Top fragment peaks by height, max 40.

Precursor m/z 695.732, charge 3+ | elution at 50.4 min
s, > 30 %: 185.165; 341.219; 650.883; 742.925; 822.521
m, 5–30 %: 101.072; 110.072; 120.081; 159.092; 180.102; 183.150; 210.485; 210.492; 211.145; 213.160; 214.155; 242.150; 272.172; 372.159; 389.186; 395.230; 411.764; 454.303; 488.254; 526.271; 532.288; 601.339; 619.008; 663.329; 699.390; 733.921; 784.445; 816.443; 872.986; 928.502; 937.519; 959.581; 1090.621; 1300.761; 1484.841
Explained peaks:
mz,ion
272.172,y2+
822.521,y7+
411.764,y7++
959.581,y8+
1090.621,y9+
1300.761,y11+
650.883,y11++
1484.841,y13+
742.925,y13++
816.443,y14++
872.986,y15++
213.160,b2+
341.219,b3+
454.303,b4+
601.339,b5+
733.921,y13-H2O++
784.445,y14-CH4SO++
928.502,y16-NH3++
185.165,a2+
183.150,int(PI-CO)
211.145,int(PI)
214.155,int(IQ-CO)
242.150,int(IQ)
389.186,int(QLM(ox))
395.230,int(PSPI)
526.271,int(PSPIM)
663.329,int(PSPIMH)
101.072,immonium Q
110.072,immonium H
Best hit: VIQLM(ox)PSPIMHPLILNPR - high
Matched intensity: 85%
Protein match: Transcription factor ETV6 (ETV6, P41212)
Observed mass: 2084.174 Da
Residues the ladder does not order: V1-I2, P6-S7, P8-I9, P12-N16, P17-R18

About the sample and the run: Sample origin: Homo sapiens. Conditions of this sample: strain: U2OS; material: cells; extract: SUMO-modified peptides enriched; method: Q Exactive HF, fractionated; fraction: fraction 6. Protease for the digest: trypsin. Fragmentation was done with HCD.